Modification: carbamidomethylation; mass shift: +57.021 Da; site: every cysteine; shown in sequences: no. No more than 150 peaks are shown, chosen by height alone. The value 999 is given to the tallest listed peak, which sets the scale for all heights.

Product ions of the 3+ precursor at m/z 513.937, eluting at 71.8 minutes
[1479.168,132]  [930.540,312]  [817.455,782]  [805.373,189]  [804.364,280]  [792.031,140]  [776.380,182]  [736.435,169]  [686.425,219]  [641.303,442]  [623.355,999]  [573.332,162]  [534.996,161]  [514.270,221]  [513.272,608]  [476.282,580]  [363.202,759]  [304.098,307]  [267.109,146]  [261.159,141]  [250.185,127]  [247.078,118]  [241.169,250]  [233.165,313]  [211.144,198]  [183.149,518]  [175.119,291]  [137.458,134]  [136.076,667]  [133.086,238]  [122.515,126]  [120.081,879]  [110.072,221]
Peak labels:
y1	175.12
y3	363.20
y4	476.28
y5	623.36
y6	736.44
b2	267.11
b6	641.30
b7	804.36
internal FI-CO	233.17
internal FI	261.16
H immonium	110.07
F immonium	120.08
Y immonium	136.08
b7 M+1	805.37
Suggested sequence: HEFIGGYIFLSTR (very high, 99%)
PTMs: none
Chemical formula: C73H106N18O19
Monoisotopic mass: 1538.7882 Da
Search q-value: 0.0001
From protein: Fermitin family homolog 2 (FERMT2, Q96AC1)
Residues: 647-659
Protein's organism: Homo sapiens
Measured neutral mass: 1538.789 Da

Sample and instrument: Sample source (organism): Homo sapiens. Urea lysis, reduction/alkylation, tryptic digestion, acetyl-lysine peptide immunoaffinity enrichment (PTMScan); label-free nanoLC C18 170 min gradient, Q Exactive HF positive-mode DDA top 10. Sample conditions: strain: SGBS; material: differentiating adipocytes (cells); treatment: adipogenic differentiation; extract: acetyl-lysine immunoaffinity enriched peptides. Proteins were proteolysed with trypsin. The instrument in this experiment was Q Exactive HF.